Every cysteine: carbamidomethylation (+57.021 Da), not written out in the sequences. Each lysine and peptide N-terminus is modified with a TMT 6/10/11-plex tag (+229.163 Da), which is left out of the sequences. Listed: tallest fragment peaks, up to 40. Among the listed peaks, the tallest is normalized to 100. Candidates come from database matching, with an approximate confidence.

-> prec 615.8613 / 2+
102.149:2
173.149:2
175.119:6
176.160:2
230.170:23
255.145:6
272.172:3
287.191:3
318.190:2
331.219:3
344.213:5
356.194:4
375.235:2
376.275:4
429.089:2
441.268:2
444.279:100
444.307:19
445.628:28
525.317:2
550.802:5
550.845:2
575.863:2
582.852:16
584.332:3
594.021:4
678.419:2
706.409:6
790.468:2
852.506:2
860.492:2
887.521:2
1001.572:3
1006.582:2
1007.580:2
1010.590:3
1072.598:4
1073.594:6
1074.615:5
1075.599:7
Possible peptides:
  GGPPPAPGVPR - good
Monoisotopic mass: 1229.7083 Da; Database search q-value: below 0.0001; From protein: GTP-binding protein REM 2 (Rem2, Q9WTY2); Position in protein: 55-65; Observed mass: 1229.708 Da; Order taken from the database: P4-A6, P7-G8
Marked peaks: 230.170: cleaved tag; 255.145: y2-NH3; 175.119: y1; 706.409: b6; 344.213: b2; 287.191: b1; 272.172: y2; 441.268: b3; 860.492: b8; 525.317: y5; 790.468: y8; 678.419: a6; 887.521: y9

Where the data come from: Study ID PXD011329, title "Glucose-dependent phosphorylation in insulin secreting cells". This sample is of Rattus norvegicus origin. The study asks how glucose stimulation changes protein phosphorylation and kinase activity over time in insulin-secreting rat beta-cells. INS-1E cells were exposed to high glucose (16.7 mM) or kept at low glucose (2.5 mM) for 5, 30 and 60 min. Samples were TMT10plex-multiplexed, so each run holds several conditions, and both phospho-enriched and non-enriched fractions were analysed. The peptides come from proteins digested with trypsin. Instrument = LTQ Orbitrap Elite.